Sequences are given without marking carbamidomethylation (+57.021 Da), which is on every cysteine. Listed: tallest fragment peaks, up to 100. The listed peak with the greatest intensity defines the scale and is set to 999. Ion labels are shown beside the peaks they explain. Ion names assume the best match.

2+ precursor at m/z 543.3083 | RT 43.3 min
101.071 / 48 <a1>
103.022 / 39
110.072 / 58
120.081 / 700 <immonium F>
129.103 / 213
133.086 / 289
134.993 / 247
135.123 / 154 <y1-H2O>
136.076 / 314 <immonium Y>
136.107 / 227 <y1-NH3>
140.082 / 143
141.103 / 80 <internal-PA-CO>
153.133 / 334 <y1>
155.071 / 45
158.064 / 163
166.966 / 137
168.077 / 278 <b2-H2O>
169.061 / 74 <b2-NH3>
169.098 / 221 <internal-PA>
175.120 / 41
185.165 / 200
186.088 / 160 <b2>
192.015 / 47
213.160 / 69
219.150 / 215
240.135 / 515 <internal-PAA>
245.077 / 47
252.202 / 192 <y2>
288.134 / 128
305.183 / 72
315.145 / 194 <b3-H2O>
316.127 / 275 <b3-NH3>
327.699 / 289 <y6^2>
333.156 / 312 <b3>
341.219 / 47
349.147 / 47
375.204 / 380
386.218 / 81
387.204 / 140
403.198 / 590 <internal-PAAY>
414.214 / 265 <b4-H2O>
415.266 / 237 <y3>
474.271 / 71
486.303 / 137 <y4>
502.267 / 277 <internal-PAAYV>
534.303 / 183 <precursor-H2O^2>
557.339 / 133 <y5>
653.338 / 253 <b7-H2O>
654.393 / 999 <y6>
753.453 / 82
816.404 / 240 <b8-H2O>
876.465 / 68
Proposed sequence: QGFVPAAYVK(+6) (99%)
Modifications: a heavy SILAC label on K10
Elemental formula: C46[13C]6H78N12O13
Precursor error: +0.7 ppm
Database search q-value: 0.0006
Protein match: Spectrin alpha chain, non-erythrocytic 1 (Sptan1, P16546)
Protein positions: 1013-1022
Protein's organism: Mus musculus
Neutral mass: 1084.602 Da

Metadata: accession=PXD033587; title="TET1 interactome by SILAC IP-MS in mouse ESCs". Sample from Mus musculus. The study asks whether TET1 has catalytic activity-independent functions at bivalent genes in mouse embryonic stem cells by mapping its protein interactome. FLAG-tagged TET1 immunoprecipitates were compared with empty-vector immunoprecipitates by SILAC, in two label-swapped biological replicates. The sample: material: embryonic stem cells; silac mix: Tet1 FLAG IP (light) vs empty vector IP (heavy). Proteolysis: trypsin. Instrument: LTQ Orbitrap Velos (fragmentation by HCD).